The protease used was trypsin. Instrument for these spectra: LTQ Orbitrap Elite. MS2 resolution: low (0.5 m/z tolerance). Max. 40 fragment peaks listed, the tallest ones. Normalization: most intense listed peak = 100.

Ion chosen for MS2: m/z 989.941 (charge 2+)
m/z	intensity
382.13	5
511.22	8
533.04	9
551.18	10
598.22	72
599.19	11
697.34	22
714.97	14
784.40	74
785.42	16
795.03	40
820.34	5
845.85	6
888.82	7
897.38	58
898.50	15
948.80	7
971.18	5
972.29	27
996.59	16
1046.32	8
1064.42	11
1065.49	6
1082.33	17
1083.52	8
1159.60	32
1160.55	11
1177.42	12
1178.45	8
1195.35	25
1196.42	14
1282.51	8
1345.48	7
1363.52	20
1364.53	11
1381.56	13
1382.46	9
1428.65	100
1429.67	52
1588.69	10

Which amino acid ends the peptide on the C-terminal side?
Arginine (R)

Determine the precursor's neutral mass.
In daltons, 1977.867, from (m/z − 1.00728) × 2.

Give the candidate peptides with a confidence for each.
DSSTC[+57.0215]PGDYVLSVSENSR[+6.0201]
Estimated probability: 99%

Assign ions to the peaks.
ion	m/z
y13	1428.65
y7	784.40
y5	598.22
y8	897.38
y13 isotope	1429.67
y14²⁺	795.03
y10	1159.60
b11	1195.35
y6	697.34
b13-H2O	1363.52
b10	1082.33
y7 isotope	785.42
y9	996.59
y8 isotope	898.50
y13²⁺	714.97
b11 isotope	1196.42
b13	1381.56
b11-H2O	1177.42
b10-H2O	1064.42
y5 isotope	599.19
b13-H2O isotope	1364.53
y10 isotope	1160.55
y14	1588.69
b5	551.18
b5-H2O	533.04
b13 isotope	1382.46
b10 isotope	1083.52
b12	1282.51
y4	511.22
y16²⁺	888.82
b10-H2O isotope	1065.49
y15²⁺	845.85
b8	820.34
y3	382.13